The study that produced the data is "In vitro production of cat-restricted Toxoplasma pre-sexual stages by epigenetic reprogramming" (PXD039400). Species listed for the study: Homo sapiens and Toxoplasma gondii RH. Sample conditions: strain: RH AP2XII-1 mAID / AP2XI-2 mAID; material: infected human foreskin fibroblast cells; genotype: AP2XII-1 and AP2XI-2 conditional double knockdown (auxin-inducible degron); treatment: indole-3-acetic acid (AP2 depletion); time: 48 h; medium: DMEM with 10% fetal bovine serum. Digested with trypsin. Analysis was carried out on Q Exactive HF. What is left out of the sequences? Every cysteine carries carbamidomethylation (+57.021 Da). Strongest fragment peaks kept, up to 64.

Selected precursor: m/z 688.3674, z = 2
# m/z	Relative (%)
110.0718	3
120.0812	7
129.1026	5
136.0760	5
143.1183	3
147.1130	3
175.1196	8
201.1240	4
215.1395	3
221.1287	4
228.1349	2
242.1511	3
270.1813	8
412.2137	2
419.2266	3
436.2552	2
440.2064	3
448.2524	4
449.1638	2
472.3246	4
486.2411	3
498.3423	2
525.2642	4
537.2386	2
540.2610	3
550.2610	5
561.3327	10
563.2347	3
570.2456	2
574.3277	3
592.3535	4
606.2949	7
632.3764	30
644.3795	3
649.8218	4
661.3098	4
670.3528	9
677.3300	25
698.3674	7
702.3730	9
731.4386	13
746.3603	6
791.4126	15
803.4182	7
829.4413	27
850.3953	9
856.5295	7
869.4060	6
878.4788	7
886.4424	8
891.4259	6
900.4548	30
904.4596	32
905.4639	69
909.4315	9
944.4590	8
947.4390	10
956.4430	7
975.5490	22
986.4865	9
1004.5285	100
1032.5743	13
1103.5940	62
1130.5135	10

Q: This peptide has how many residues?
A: Peptide length = 13 residues.

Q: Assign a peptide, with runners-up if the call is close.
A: {"LDDGPFVALSVSR": "very high, 99%"}

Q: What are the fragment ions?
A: 175.1196 is y1, 448.2524 is y4, 561.3327 is y5, 632.3764 is y6, 731.4386 is y7, 975.5490 is y9, 1032.5743 is y10, 201.1240 is a2, 120.0812 is Imm-F